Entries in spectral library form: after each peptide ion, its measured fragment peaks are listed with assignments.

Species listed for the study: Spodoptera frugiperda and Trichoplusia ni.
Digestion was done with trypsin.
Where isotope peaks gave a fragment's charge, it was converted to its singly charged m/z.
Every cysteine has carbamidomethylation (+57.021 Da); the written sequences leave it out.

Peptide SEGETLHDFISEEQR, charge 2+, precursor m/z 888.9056
142.449,1
155.555,2
175.119,9 = y1
189.087,8 = a2
217.082,8 = b2
253.094,4 = internal HD
270.108,2 = internal GET-H2O
274.104,9 = b3
286.152,2 = y2-NH3
288.118,9 = internal GET
303.177,18 = y2
346.981,2
375.151,3
432.220,4 = y3
467.225,3 = internal TLHD
468.174,3
486.184,4 = b5-H2O
561.267,4 = y4
580.771,25 = y9 2+
589.287,3
599.268,2 = b6-H2O
637.312,3 = y10 2+
648.297,31 = y5
726.346,7 = a7
754.332,3 = b7
761.379,19 = y6
845.388,2 = y14 2+
869.365,11 = b8
879.906,8 = precursor-H2O 2+
908.447,52 = y7
988.435,3
1017.430,3
1023.477,86 = y8
1129.511,4 = b10
1160.540,61 = y9
1161.529,27
1273.607,23 = y10
1374.667,15 = y11
1560.743,11 = y13
1776.806,100 = precursor
Conf.: 99%

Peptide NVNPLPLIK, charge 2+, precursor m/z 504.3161
120.081,3
127.087,2
129.102,1 = y1-H2O
136.076,1
141.103,4
147.113,3 = y1
149.045,24
150.045,5
151.042,1
167.056,13
168.057,4
169.097,6
175.120,1
178.206,1
178.239,2
183.150,2
186.105,1
186.124,41 = a2
197.092,3 = b2-NH3
211.144,5
212.105,1
214.119,20 = b2
221.084,5
239.094,6
244.166,7
260.198,3 = y2
281.052,14
282.051,18
294.109,1
299.060,100
324.228,5 = internal LPL
325.188,5 = internal NPL
328.161,3 = b3
341.017,4
344.976,9
345.975,18
359.029,6
359.726,2
360.028,13
380.734,3
391.235,2
400.985,1
415.038,6
416.036,43
418.992,3
421.281,4 = internal PLPL
470.334,36 = y4
534.364,3 = internal PLPLI
535.322,1
583.421,3 = y5
648.404,3
680.472,35 = y6
776.502,2
777.490,2 = y7-NH3
794.514,36 = y7
903.565,15
Conf.: 99%